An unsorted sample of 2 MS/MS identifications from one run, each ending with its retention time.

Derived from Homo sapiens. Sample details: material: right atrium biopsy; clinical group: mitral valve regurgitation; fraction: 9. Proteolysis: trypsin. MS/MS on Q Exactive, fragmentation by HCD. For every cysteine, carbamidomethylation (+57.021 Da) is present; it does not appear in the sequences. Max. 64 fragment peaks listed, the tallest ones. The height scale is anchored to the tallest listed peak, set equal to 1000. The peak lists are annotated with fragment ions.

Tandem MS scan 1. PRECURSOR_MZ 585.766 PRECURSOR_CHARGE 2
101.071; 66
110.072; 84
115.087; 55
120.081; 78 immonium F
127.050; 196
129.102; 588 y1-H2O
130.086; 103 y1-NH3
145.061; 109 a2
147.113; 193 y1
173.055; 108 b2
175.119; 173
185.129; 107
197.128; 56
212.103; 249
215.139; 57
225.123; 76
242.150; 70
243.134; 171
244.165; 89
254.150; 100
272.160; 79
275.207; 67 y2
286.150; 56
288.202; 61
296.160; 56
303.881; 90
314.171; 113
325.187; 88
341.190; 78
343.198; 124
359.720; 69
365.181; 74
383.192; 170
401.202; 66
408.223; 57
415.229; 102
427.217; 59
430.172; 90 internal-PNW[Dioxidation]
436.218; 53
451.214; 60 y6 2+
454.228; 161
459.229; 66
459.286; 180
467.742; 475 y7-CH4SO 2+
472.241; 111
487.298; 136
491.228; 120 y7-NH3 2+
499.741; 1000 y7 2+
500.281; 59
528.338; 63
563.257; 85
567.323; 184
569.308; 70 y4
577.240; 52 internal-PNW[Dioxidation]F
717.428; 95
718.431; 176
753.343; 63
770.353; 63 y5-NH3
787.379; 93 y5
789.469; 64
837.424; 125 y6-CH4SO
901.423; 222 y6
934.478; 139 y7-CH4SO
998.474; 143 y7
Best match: GDPNW[Dioxidation]FM[Oxidation]KK
Estimated probability: 0.90
Could also be: n/a
Elution time: 15.1 minutes

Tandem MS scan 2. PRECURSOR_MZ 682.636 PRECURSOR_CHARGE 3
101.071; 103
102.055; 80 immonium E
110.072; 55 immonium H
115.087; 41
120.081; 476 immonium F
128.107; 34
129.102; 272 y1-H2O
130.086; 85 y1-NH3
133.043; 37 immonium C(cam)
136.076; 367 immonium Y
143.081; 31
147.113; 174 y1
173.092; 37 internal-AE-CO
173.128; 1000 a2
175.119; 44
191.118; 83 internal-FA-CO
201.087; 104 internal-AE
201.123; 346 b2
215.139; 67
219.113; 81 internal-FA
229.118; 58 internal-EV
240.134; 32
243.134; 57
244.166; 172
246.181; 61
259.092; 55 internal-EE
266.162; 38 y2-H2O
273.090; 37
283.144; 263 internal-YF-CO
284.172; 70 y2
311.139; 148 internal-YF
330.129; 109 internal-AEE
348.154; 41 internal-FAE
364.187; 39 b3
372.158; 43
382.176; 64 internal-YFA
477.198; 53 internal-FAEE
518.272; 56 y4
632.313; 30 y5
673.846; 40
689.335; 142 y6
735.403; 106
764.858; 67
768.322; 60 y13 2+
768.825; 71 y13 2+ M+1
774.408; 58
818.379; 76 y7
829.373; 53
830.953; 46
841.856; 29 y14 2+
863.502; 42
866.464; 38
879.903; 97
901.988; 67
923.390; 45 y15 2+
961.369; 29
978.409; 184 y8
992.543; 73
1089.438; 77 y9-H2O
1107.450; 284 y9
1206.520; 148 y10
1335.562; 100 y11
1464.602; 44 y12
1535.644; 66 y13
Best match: TVYFAEEVQ[Deamidated]CEGNSFHK
Estimated probability: 0.99
Could also be: n/a
Elution time: 42.5 minutes